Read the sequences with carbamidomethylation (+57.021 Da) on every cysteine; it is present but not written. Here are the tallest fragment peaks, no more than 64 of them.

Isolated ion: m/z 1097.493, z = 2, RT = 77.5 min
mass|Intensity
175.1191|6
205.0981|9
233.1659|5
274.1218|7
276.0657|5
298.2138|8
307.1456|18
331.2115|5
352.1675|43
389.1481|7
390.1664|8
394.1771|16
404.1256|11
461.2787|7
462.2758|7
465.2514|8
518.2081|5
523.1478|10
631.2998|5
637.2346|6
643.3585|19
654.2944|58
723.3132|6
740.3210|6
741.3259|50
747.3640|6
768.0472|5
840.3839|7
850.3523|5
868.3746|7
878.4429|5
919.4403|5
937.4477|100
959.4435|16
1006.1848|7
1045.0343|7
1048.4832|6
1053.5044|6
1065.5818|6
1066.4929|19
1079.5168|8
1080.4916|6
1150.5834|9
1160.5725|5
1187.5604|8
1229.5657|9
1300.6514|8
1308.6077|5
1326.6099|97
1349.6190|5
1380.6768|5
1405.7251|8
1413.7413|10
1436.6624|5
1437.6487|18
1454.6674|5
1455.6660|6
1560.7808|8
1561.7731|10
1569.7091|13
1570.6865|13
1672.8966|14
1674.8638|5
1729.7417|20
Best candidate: GFFICDQPYEPVSPYSCK (very strong)
Modifications: only the fixed ones
Formula: C100H140N22O30S2
Monoisotopic mass: 2192.9547 Da
Intensity explained: 67%
Bond coverage: 13 of 17
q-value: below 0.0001
From protein: Bifunctional glutamate/proline--tRNA ligase (EPRS1, P07814)
Protein's organism: Homo sapiens
Identified fragments: 307.1456 (y2+), 394.1771 (y3+), 654.2944 (y5+), 741.3259 (y6+), 937.4477 (y8+), 1066.4929 (y9+), 1229.5657 (y10+), 1326.6099 (y11+), 1454.6674 (y12+), 1569.7091 (y13+), 1729.7417 (y14+), 205.0981 (b2+), 352.1675 (b3+), 465.2514 (b4+), 868.3746 (b7+), 723.3132 (y6-H2O+), 919.4403 (y8-H2O+), 1048.4832 (y9-H2O+), 1308.6077 (y11-H2O+), 1436.6624 (y12-H2O+), 1437.6487 (y12-NH3+), 850.3523 (b7-H2O+), 274.1218 (int. IC), 276.0657 (int. CD), 389.1481 (int. ICD), 390.1664 (int. PYE), 404.1256 (int. CDQ), 1455.6660 (y12+ iso1)

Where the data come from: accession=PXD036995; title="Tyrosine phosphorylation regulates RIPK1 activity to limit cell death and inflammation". The sample under study is from Homo sapiens. Recorded for this sample: strain: HEK293T; material: cells; genotype: overexpression of Flag-tagged human RIPK1; treatment: anti-Flag pull-down of Flag-RIPK1; extract: anti-Flag immunoprecipitate, in-gel tryptic digest. Digestion protease: trypsin. The measurements used Orbitrap Fusion as the mass spectrometer and HCD for fragmentation.